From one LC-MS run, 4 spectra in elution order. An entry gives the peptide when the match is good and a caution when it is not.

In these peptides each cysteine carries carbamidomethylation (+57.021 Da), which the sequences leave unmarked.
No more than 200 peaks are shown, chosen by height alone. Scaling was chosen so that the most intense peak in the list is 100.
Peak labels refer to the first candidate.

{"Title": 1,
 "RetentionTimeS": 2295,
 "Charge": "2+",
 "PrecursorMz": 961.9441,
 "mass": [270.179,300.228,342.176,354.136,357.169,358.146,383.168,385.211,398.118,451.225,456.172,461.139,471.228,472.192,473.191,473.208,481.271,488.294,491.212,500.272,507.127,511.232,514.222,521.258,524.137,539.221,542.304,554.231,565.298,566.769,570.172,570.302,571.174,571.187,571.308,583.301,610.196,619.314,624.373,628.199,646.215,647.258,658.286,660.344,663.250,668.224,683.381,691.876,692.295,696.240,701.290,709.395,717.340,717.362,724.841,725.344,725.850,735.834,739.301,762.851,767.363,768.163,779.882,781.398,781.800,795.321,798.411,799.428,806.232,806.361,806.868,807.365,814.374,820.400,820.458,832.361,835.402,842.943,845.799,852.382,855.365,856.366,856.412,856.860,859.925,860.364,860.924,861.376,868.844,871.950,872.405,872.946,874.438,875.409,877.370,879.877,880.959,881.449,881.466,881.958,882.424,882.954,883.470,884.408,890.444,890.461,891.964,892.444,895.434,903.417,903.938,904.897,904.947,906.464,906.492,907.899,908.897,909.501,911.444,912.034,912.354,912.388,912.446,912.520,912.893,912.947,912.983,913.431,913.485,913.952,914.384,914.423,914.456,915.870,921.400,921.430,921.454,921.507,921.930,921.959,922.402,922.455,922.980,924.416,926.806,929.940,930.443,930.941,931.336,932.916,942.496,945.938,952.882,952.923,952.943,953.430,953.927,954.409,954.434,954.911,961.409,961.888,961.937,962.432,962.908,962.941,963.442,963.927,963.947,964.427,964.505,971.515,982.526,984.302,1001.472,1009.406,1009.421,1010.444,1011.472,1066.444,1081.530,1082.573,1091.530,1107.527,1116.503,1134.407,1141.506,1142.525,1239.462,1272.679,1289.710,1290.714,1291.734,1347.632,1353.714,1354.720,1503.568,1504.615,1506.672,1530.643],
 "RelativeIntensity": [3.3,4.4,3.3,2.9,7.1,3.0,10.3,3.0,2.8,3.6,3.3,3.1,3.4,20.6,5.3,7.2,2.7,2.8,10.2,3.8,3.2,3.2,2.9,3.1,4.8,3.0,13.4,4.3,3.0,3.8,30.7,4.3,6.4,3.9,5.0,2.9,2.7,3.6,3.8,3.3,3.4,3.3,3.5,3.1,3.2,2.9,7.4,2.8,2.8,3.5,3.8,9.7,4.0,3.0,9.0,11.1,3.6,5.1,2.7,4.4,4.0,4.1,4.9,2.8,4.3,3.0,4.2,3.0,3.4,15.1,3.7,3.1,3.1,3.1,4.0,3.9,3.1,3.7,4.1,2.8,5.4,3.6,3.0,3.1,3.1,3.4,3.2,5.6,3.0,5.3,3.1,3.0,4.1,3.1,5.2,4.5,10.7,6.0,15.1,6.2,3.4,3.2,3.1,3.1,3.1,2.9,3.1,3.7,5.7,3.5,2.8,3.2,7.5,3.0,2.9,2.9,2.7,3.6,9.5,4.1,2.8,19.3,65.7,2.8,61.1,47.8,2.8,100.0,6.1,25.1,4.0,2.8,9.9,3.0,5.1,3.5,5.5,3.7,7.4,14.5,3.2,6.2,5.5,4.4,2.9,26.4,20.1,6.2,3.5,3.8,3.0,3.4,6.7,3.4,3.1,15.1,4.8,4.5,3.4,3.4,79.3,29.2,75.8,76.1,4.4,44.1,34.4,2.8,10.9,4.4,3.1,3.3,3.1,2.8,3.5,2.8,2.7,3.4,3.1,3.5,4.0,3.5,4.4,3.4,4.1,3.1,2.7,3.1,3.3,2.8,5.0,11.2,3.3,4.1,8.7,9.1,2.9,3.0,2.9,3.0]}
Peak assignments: a5 at 542.30 | y9-NH3++ at 554.23 | b5 at 570.30 | b5 iso1 at 571.31 | b6 at 683.38 | y13-H3PO4++ at 724.84 | y13-H3PO4++ iso1 at 725.34 | y13-H3PO4++ iso2 at 725.85 | b7 at 798.41 | y14-H3PO4++ at 806.36 | y14-H3PO4++ iso1 at 806.87 | y14-H3PO4++ iso2 at 807.37 | y14++ at 855.37 | b8-H2O at 895.43 | y15++ at 904.90 | y8-H3PO4 at 911.44 | y7 at 912.39 | precursor-H3PO4++ at 912.45 | precursor-H3PO4++ iso1 at 912.95 | b8 at 913.43 | precursor-NH3++ at 952.92 | precursor-NH3++ iso1 at 953.43 | precursor-NH3++ iso2 at 953.93 | precursor-NH3++ iso3 at 954.43 | y8 at 1009.42 | b10 at 1081.53 | y10-H3PO4 at 1141.51 | y10 at 1239.46
Match: IVYGHLDDPAS[Phospho]QEIER at M+1, probability 0.98
PTMs: phosphorylation on S11 | Calculated monoisotopic mass: 1920.8619 Da | From protein: Aconitate hydratase, mitochondrial (ACO2, Q99798)

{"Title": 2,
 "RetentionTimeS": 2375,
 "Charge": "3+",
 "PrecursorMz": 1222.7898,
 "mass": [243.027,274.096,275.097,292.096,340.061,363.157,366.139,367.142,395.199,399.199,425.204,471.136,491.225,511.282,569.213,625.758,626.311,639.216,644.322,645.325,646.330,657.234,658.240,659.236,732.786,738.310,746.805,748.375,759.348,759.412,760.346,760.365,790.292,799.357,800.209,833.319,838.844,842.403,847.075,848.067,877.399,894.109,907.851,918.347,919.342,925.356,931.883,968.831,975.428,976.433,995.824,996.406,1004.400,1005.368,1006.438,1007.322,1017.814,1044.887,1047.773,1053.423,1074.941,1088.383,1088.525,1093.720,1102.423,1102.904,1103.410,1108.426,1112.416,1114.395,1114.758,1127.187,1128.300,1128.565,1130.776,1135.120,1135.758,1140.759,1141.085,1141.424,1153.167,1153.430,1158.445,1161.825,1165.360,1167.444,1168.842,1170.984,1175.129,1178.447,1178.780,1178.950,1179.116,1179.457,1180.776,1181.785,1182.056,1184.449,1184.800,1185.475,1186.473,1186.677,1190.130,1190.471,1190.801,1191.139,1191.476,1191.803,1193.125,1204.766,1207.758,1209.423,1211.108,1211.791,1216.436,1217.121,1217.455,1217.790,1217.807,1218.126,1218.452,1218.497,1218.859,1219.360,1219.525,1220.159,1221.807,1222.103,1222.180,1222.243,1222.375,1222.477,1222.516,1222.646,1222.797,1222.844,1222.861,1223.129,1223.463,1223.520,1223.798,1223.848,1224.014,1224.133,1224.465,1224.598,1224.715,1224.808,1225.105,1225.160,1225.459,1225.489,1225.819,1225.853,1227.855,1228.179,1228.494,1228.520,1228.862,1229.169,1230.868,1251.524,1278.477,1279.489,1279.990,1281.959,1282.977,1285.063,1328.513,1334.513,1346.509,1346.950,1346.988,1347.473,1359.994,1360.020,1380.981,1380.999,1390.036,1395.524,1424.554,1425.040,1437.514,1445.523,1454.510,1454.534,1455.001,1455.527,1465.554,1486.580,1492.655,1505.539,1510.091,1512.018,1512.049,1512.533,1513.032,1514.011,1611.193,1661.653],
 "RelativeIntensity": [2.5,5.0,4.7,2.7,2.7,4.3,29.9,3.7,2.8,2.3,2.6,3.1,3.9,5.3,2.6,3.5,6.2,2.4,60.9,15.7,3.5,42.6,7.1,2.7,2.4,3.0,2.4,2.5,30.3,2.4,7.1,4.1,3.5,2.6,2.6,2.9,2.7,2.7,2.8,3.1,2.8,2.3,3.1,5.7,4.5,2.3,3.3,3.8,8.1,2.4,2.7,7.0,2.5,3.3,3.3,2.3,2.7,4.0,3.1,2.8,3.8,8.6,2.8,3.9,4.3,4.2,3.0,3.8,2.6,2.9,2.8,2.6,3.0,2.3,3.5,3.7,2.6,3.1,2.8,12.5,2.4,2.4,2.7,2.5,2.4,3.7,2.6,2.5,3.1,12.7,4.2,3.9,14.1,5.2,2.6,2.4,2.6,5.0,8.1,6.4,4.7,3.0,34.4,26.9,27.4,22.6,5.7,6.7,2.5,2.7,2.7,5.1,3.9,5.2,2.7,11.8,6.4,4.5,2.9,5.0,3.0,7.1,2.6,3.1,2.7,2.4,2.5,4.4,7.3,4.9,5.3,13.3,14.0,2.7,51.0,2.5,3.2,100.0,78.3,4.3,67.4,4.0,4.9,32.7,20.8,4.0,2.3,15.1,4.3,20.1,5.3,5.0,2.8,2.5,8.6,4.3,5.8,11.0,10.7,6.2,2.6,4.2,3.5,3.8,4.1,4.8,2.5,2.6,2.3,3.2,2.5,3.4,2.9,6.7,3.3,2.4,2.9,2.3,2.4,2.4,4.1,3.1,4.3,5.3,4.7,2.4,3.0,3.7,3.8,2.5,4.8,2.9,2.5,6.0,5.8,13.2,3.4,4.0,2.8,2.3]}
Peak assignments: internal PGKDL at 511.28 | b11++ at 625.76 | y6-H2O at 626.31 | y6 at 644.32 | y6 iso1 at 645.33 | y6 iso2 at 646.33 | y7 at 759.35 | y7 iso1 at 760.35 | b8 at 877.40 | y16++ at 918.35 | y9 at 975.43 | y9 iso1 at 976.43 | b9 at 1006.44 | b18++ at 1044.89 | b19-H3PO4++ at 1053.42 | b19++ at 1102.42 | y31+++ at 1184.45 | precursor-H3PO4+++ at 1190.13 | precursor-H3PO4+++ iso1 at 1190.47 | precursor-H3PO4+++ iso2 at 1190.80 | precursor-H3PO4+++ iso3 at 1191.14 | precursor-NH3+++ at 1217.12 | precursor-NH3+++ iso1 at 1217.46 | precursor-NH3+++ iso2 at 1217.79 | precursor-NH3+++ iso3 at 1218.13 | precursor+++ at 1222.80 | precursor+++ iso1 at 1223.13 | precursor+++ iso2 at 1223.46 | precursor+++ iso3 at 1223.80 | b22++ at 1281.96 | y12 at 1334.51 | y24-H3PO4++ at 1346.51 | b24-H2O++ at 1380.98 | b25-H2O++ at 1445.52 | b25++ at 1454.51 | b25++ iso1 at 1455.00 | b13 at 1492.66 | b26++ at 1512.05 | b30-H3PO4++ at 1661.65
Match: DLGHPVEEEDELES[Phospho]GDQEDEDDESEDPGKDLD, probability 0.90
PTMs: phosphorylation on S14 | Calculated monoisotopic mass: 3665.3698 Da | From protein: General vesicular transport factor p115 (USO1, O60763)

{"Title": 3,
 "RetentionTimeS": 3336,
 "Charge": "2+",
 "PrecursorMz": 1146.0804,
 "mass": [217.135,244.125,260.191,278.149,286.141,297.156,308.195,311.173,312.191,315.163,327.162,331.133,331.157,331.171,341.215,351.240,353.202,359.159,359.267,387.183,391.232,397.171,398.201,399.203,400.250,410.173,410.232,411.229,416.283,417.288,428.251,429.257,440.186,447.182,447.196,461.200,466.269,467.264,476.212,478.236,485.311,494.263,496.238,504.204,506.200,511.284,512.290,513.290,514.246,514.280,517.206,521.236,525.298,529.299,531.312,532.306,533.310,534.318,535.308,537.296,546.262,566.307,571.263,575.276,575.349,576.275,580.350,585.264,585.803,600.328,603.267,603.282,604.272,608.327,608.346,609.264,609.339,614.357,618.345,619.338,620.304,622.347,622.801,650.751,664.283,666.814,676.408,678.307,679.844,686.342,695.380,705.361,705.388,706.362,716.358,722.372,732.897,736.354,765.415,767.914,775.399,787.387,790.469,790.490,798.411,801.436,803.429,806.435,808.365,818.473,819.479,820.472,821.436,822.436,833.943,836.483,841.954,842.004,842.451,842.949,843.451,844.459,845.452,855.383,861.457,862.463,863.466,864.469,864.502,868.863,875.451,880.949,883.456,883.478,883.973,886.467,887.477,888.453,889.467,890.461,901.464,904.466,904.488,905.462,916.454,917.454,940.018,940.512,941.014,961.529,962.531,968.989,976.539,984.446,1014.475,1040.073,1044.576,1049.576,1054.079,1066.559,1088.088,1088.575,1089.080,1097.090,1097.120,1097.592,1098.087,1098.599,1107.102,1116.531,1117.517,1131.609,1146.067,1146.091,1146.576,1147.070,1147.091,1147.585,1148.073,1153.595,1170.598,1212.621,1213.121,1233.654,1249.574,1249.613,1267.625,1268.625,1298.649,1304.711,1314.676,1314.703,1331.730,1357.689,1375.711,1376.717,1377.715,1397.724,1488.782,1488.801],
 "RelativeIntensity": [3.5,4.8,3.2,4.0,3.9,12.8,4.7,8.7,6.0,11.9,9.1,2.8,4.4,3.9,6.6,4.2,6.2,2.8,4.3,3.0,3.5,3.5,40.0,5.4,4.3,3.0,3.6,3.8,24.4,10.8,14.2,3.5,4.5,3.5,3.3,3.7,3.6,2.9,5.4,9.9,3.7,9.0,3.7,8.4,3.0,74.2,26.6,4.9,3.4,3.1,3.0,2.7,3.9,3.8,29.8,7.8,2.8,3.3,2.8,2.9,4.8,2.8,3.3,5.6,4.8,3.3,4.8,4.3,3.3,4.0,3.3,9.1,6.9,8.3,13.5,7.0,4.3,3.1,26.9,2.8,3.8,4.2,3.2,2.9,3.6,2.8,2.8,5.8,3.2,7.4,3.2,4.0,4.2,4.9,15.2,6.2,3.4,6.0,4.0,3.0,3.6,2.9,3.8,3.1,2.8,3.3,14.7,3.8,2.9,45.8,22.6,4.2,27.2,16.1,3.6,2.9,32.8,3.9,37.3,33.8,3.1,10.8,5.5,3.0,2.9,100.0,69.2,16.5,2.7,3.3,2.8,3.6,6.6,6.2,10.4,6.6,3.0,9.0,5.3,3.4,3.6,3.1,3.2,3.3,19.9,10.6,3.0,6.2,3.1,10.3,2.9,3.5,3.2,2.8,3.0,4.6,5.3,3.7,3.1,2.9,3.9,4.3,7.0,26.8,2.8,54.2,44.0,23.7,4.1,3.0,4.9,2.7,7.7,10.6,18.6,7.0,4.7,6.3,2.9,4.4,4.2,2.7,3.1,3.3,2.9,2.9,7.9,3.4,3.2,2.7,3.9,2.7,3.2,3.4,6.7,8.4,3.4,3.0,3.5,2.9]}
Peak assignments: b2 at 244.13 | b3-H2O at 297.16 | internal PPL at 308.20 | b3 at 315.16 | y3 at 359.27 | b4-H2O at 410.23 | b4-NH3 at 411.23 | y4 at 416.28 | y4 iso1 at 417.29 | b4 at 428.25 | b4 iso1 at 429.26 | internal PFSN[Deamidated]G at 504.20 | b5-H3PO4 at 511.28 | b5-H3PO4 iso1 at 512.29 | b5-H3PO4 iso2 at 513.29 | y5-NH3 at 514.28 | y5 at 531.31 | b11-H3PO4++ at 566.31 | y6-H2O at 600.33 | b6-H3PO4 at 608.35 | b5 at 609.26 | y6 at 618.35 | y13-NH3++ at 679.84 | b7-H3PO4 at 705.39 | y7 at 765.42 | b8-H3PO4 at 818.47 | b8-H3PO4 iso1 at 819.48 | y16++ at 841.95 | y16++ iso1 at 842.45 | y16++ iso2 at 842.95 | y16++ iso3 at 843.45 | y8-H2O at 844.46 | y8 at 862.46 | y8 iso1 at 863.47 | y8 iso2 at 864.47 | y17-H3PO4++ at 883.48 | y17-H3PO4++ iso1 at 883.97 | a8 at 888.45 | b8 at 916.45 | b8 iso1 at 917.45 | y18-H3PO4++ at 940.02 | y18-H3PO4++ iso1 at 940.51 | y18-H3PO4++ iso2 at 941.01 | y9 at 961.53 | y9 iso1 at 962.53 | b10-H3PO4 at 1044.58 | y20++ at 1088.58 | y20++ iso1 at 1089.08 | precursor-H3PO4++ at 1097.09 | precursor-H3PO4++ iso1 at 1097.59 | precursor-H3PO4++ iso2 at 1098.09 | b11-H3PO4 at 1131.61 | b13-H3PO4 at 1331.73 | y13-H2O at 1357.69 | y13 at 1375.71 | y13 iso1 at 1376.72 | y13 iso2 at 1377.72 | y14 at 1488.80
Match: DKAIT[Phospho]PPLPESTVPFSN[Deamidated]GVLK, probability 0.90
PTMs: phosphorylation on T5 and deamidation on N17 | Calculated monoisotopic mass: 2290.1498 Da | From protein: A-kinase anchor protein 1, mitochondrial (AKAP1, Q92667)

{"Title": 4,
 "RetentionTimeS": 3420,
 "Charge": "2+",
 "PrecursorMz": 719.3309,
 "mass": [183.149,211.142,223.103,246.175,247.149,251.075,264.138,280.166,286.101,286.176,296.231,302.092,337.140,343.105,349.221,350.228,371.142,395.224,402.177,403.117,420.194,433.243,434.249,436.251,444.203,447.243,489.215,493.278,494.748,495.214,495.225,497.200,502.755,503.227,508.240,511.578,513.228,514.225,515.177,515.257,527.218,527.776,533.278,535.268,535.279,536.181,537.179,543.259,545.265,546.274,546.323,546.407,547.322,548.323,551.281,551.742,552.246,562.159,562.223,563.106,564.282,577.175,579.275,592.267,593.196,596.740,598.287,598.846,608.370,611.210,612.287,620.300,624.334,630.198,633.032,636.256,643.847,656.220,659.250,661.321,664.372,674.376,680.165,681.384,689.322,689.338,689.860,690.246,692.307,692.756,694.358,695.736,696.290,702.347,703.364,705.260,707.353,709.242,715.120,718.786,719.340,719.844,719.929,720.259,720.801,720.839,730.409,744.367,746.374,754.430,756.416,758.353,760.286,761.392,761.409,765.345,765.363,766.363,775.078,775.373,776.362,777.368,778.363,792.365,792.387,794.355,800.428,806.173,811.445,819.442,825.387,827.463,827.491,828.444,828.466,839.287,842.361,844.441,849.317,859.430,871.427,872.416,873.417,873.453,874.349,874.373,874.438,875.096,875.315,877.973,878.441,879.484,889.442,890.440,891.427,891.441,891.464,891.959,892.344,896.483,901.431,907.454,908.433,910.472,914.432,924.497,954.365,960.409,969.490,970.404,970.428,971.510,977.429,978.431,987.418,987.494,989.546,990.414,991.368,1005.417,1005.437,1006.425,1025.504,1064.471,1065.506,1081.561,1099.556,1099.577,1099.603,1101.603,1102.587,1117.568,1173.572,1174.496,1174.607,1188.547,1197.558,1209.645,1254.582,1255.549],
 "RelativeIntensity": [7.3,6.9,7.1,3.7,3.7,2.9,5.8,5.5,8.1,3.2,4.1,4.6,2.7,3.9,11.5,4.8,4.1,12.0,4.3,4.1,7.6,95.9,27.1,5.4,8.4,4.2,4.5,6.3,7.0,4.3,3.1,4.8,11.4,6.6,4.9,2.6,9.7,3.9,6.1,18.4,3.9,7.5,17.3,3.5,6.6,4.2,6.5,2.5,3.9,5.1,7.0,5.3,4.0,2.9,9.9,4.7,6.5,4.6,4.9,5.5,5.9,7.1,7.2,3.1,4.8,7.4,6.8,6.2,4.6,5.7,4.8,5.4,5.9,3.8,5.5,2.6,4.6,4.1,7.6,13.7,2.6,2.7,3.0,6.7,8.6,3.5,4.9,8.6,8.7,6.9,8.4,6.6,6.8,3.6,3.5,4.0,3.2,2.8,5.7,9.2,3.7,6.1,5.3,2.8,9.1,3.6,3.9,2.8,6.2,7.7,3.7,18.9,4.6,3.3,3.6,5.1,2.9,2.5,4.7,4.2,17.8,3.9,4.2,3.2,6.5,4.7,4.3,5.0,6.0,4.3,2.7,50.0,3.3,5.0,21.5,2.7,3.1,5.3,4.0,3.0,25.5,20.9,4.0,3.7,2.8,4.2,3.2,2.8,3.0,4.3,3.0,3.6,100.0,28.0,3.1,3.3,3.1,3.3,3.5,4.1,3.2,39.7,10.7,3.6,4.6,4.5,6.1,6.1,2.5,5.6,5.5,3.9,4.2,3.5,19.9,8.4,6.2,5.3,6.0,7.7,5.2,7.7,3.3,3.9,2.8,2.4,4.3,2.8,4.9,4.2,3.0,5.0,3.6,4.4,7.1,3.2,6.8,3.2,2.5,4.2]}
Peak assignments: y2 at 223.10 | internal PPSL at 395.22 | y4 at 433.24 | y4 iso1 at 434.25 | b4 at 444.20 | b5-H3PO4 at 513.23 | y5 at 546.32 | y5 iso1 at 547.32 | y5 iso2 at 548.32 | b5-H2O at 593.20 | b5 at 611.21 | b6-H2O at 690.25 | y7 at 730.41 | b8-H3PO4 at 794.36 | y8 at 827.46 | y8 iso1 at 828.47 | b8-NH3 at 875.32 | b8 at 892.34 | y9-H3PO4 at 896.48 | b9-H3PO4 at 907.45 | a9 at 977.43 | a9 iso1 at 978.43 | b9-H2O at 987.42 | b9 at 1005.44 | b11-H3PO4 at 1117.57 | b12-H3PO4 at 1174.61 | b11-H2O at 1197.56 | b12-H2O at 1254.58 | b12-NH3 at 1255.55
Match: DLQSS[Phospho]PPSLPLGF, probability 0.80; or DLQS[Phospho]SPPSLPLGF, probability 0.20
From protein: Transcription factor SOX-13 (SOX13, Q9UN79)

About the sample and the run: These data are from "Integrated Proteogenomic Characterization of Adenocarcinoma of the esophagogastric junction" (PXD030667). Sample: Homo sapiens. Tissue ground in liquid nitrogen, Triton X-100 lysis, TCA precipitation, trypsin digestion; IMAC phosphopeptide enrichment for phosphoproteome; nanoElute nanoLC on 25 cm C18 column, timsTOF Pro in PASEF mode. Digestion protease: trypsin.